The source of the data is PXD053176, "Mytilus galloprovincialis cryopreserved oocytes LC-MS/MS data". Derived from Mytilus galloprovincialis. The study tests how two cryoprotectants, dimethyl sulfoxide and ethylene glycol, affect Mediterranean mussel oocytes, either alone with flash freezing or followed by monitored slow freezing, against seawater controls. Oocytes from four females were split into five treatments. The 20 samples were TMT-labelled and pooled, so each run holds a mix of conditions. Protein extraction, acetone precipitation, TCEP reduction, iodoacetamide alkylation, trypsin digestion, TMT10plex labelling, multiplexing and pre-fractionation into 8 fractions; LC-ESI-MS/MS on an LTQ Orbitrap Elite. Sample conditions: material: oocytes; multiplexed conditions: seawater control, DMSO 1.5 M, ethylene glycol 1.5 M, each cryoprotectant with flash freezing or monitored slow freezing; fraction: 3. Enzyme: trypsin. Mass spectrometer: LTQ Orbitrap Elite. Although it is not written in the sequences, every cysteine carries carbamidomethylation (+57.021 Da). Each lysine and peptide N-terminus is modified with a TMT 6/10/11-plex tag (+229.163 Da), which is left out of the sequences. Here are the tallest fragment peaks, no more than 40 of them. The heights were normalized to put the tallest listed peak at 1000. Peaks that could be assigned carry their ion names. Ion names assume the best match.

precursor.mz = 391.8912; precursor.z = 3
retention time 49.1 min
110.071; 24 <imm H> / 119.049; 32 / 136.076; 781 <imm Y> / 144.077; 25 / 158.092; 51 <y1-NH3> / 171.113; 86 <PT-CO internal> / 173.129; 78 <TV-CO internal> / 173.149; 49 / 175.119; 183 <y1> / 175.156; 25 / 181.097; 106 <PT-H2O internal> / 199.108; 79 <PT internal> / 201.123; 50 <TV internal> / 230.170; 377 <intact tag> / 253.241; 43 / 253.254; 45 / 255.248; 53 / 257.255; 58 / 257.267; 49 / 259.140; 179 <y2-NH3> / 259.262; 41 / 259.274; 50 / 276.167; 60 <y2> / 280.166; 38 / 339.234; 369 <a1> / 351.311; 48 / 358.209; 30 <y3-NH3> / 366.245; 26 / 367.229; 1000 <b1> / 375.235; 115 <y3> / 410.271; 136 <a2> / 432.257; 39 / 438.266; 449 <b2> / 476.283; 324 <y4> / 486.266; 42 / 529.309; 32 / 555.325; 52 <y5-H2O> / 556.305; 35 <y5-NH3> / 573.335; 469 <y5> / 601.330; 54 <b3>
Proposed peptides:
  HAYPTVTR 99%
Chemical formula: C50[13C]4H85N14[15N]O14
Calculated mass: 1172.6505 Da
Intensity explained: 88%
Bonds covered: 7 of 7
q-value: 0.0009
Protein match: Uncharacterized protein (MGAL_10B019303, A0A8B6C9C6)
Order taken from the database: none